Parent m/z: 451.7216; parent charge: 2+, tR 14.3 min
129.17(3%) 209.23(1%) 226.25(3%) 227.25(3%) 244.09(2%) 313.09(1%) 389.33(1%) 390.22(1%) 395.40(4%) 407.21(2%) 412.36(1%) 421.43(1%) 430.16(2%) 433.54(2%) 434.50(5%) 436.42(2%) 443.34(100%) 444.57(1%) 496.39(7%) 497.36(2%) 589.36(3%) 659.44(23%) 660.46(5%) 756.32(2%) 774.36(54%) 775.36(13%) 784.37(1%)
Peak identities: 395.40 [y(3)+ +YGR], 496.39 [y(4)+ +T], 659.44 [y(5)+ +Y], 774.36 [y(6)+ +D], 226.25 [b(2)-H2O+], 497.36 [y(4)+ isotope], 660.46 [y(5)+ isotope], 775.36 [y(6)+ isotope]
Putative IDs:
#1 KDYTYGR 0.99
Modified residues: none
Molecular formula: C40H59N11O13
Calculated mass: 901.4294 Da
Mass error: -0.8 ppm
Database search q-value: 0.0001
Observed mass: 901.429 Da
Order taken from the database: Y5-R7

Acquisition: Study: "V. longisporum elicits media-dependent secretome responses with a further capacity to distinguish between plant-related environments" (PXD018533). Taxonomy: Verticillium longisporum. Sample details: strain: Vl43; material: culture supernatant (exoproteome); medium: simulated xylem medium; time: 4 days in test medium after 4 days pre-culture. Proteolysis was carried out with trypsin. Fragmentation by CID; spectra measured on LTQ Orbitrap Velos. Fragments were measured at unit resolution, so match them within 0.5 m/z.